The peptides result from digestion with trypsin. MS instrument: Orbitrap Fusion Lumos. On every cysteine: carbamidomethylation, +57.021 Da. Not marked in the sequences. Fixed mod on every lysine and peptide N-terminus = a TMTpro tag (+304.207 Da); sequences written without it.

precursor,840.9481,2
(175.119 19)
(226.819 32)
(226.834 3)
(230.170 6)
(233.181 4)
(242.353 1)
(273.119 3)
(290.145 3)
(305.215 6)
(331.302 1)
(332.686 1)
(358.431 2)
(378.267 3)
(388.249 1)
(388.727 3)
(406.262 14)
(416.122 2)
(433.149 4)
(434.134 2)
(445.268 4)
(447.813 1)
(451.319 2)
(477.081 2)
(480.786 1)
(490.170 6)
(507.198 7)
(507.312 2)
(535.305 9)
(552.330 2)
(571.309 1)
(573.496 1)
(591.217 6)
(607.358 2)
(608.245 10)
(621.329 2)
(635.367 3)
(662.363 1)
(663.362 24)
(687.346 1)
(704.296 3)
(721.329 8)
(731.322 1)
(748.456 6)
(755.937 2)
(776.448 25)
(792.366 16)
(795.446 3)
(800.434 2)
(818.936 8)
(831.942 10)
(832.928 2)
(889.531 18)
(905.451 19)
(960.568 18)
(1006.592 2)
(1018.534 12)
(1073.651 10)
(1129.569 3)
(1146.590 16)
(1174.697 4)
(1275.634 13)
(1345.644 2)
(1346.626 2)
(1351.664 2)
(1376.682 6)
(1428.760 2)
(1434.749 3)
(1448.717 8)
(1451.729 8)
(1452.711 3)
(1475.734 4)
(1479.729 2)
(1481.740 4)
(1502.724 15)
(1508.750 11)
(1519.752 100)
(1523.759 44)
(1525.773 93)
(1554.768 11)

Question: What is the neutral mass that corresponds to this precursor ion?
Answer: A neutral mass of 1679.882 Da follows from (m/z − 1.00728) × 2.

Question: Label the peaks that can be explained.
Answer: y1 +R (175.119) | y2 +D (290.145) | y4 +GC (507.198) | y5 +T (608.245) | y6 +L (721.329) | y7 +A (792.366) | y8 +L (905.451) | y9 +I (1018.534) | y10 +Q (1146.590) | y11 +E (1275.634) | b1 +T (406.262) | b2 +E (535.305) | b3 +Q (663.362) | b4 +I (776.448) | b5 +L (889.531) | b6 +A (960.568) | b7 +L (1073.651) | b8 +T (1174.697) | y2-17 (273.119) | y3-17 (433.149) | y4-17 (490.170) | y5-17 (591.217) | y6-17 (704.296) | y10-17 (1129.569) | a1 (378.267) | a2 (507.312) | a3 (635.367) | a4 (748.456) | precursor-18^2+ (831.942) | internal TGCD (434.134) | intact tag (305.215)

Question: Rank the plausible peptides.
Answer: TEQILALTGCDR
Conf.: 0.99

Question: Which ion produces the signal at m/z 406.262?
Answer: The peak at m/z 406.262 belongs to b1, i.e. the first residue (T), charge 1+.

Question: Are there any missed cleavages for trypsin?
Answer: Missed sites: 0.

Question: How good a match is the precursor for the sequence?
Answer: The error is -1.2 ppm relative to the theoretical m/z of 840.9491.

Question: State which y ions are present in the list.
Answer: y1, y2, y4, y5, y6, y7, y8, y9, y10 and y11.